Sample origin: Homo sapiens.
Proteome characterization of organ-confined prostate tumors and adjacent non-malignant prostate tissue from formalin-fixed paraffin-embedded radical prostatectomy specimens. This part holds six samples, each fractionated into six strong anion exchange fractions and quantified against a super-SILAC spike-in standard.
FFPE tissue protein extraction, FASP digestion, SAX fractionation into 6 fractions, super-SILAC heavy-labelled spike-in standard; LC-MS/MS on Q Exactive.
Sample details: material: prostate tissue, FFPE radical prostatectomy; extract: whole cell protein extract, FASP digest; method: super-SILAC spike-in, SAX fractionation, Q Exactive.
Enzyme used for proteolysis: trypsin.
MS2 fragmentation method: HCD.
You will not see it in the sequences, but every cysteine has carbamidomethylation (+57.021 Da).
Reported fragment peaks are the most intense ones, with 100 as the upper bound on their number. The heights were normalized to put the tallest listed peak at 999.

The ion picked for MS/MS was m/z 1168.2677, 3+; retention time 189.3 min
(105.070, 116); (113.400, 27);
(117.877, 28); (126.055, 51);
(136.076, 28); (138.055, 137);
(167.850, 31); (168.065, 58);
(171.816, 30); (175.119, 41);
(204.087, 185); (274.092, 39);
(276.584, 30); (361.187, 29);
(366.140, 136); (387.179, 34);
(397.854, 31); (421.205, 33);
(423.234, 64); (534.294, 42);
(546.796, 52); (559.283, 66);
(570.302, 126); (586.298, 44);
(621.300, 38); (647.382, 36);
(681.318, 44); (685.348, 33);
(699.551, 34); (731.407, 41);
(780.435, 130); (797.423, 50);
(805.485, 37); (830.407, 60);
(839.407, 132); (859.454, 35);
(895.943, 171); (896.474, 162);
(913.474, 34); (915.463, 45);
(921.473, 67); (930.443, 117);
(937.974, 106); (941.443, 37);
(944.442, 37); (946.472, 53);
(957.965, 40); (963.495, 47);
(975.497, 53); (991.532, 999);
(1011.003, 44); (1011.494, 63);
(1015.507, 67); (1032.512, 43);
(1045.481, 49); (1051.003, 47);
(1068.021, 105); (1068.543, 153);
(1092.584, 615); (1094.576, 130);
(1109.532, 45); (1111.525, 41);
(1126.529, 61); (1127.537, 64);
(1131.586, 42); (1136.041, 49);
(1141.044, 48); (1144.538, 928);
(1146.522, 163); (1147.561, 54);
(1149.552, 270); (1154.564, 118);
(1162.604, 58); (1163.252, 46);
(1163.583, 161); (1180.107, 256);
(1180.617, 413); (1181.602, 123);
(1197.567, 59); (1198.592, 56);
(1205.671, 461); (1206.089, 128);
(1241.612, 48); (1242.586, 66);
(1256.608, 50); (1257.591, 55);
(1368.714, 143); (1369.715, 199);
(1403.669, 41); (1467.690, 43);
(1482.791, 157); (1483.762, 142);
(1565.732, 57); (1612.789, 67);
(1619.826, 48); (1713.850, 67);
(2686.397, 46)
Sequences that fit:
#1 VN[Deamidated]SQRPFNAEPPPELLTENYITPNPIFFTR, 80%
#2 VNSQ[Deamidated]RPFNAEPPPELLTENYITPNPIFFTR, 20%
Source protein: Sulfite oxidase, mitochondrial (SUOX, P51687)
Neutral mass: 3501.781 Da
Assignments, assuming the first: Imm-Y (136.076) | y1 (175.119) | internal EPPP (421.205) | y3 (423.234) | internal PPPEL (534.294) | y9^2 (546.796) | y4 (570.302) | b5 (586.298) | b11^2 (621.300) | y6 (780.435) | b7 (830.407) | b15^2 (839.407) | b16^2 (895.943) | y15^2 (913.474) | b17-NH3^2 (937.974) | b8 (944.442) | b17^2 (946.472) | y8 (991.532) | b18^2 (1011.003) | b9 (1015.507) | b19^2 (1068.021) | y9 (1092.584) | b10-H2O (1126.529) | b10-H2O isotope (1127.537) | y19^2 (1131.586) | b20-NH3^2 (1141.044) | b10 (1144.538) | b20^2 (1149.552) | precursor-NH3^3 (1162.604) | y20^2 (1180.107) | y20^2 isotope (1180.617) | b21-NH3^2 (1197.567) | y10 (1205.671) | b21^2 (1206.089) | b11 (1241.612) | b22^2 (1256.608) | y11 (1368.714) | y11 isotope (1369.715) | y12 (1482.791)